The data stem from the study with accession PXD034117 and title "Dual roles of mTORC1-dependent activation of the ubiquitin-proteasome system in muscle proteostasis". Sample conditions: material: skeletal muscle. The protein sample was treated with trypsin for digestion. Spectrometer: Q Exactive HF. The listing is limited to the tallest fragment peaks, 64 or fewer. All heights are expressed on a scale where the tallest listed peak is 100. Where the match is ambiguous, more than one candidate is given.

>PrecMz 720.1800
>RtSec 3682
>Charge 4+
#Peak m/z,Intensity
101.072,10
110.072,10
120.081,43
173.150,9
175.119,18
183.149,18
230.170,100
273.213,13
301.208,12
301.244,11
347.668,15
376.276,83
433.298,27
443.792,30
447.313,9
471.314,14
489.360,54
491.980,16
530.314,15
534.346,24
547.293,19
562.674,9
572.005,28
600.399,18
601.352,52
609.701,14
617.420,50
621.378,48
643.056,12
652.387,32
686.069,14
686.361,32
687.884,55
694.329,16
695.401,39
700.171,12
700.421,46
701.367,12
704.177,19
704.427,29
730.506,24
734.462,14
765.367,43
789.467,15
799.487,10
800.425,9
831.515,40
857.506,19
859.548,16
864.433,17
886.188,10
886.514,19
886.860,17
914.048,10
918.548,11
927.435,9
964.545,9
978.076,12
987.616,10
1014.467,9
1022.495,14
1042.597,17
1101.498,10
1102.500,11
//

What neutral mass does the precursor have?
First m/z − 1.00728, then × 4: 2876.691 Da.

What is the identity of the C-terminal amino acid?
Lysine (K)

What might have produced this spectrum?
(tmt)-ALK(tmt)DEEK(tmt)M(ox)ELQEIQLK(tmt) (prob. 99%)

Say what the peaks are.
- intact tag, 230.170
- y1+, 376.276
- y2+, 489.360
- y3+, 617.420
- b4++, 443.792
- precursor-CH4SO++++ 13C, 704.427
- y4+, 730.506
- precursor-CH4SO++++, 704.177
- y3-NH3+, 600.399
- y5+, 859.548
- a1+, 273.213
- b1+, 301.208
- imm Q, 101.072
Another precursor seems to contribute: (tmt)-TTDM(ox)AVTGFASPLSTGK(tmt) (3+), giving y2+ 433.298, y3+ 534.346, b3+ 547.293, y4+ 621.378, b4+ 694.329, y5+ 734.462, b5+ 765.367, y6+ 831.515, b6+ 864.433, y7+ 918.548